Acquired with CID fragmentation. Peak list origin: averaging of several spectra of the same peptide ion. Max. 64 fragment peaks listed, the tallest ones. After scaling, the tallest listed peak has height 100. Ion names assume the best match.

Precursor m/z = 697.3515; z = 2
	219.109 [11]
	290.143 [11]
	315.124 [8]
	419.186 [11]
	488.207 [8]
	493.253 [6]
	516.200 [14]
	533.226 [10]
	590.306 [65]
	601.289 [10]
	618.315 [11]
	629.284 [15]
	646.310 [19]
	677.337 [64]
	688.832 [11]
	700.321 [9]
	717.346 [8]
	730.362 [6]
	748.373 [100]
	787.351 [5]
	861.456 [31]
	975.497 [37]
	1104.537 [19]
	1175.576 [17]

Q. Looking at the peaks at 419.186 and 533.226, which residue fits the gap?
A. Between the peaks lies a gap of 114.040, matching asparagine (N), for which the residue mass is 114.043.

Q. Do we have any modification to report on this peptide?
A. Modifications to report: none.

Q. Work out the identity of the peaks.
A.
* 493.253 = y5
* 590.306 = y6 +P
* 677.337 = y7 +S
* 748.373 = y8 +A
* 861.456 = y9 +L
* 975.497 = y10 +N
* 1104.537 = y11 +E
* 1175.576 = y12 +A
* 219.109 = b2 +FA
* 290.143 = b3 +A
* 419.186 = b4 +E
* 533.226 = b5 +N
* 646.310 = b6 +L
* 717.346 = b7 +A
* 730.362 = y8-H2O
* 516.200 = b5-NH3
* 629.284 = b6-NH3
* 700.321 = b7-NH3
* 787.351 = b8-NH3
* 618.315 = a6
* 688.832 = precursor-NH3^2
* 315.124 = internal-AEN

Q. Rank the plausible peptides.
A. FAAENLASPGSTTK
P(correct): 99%